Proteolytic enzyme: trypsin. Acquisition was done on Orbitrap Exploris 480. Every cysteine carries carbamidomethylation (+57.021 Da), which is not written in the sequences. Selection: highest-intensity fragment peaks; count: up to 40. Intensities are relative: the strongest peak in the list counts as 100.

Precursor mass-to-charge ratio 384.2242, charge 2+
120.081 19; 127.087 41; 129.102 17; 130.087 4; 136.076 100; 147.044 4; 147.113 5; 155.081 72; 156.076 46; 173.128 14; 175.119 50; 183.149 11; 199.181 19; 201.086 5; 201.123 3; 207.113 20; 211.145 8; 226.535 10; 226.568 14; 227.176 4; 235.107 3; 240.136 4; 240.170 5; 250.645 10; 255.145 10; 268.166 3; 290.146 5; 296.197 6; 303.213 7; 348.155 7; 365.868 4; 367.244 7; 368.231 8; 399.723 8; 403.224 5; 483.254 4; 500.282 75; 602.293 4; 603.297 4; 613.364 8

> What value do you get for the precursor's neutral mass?
It is 766.434 Da, since (m/z − 1.00728) × 2 gives that value.

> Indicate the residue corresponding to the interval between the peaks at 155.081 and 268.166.
Between the peaks lies a gap of 113.085, matching leucine or isoleucine (L/I), for which the residue mass is 113.084.

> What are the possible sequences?
GPIPIDR
Chance of being right: 0.95

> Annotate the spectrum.
175.12 -> y1, 290.15 -> y2, 500.28 -> y4, 250.65 -> y4++, 613.36 -> y5, 155.08 -> b2, 268.17 -> b3, 483.25 -> y4-NH3, 127.09 -> a2, 240.17 -> a3, 183.15 -> internal PI-CO, 211.15 -> internal PI

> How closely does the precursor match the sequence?
Error in ppm: +0.1 (calculated m/z 384.2241).

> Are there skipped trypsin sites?
Missed sites: 0.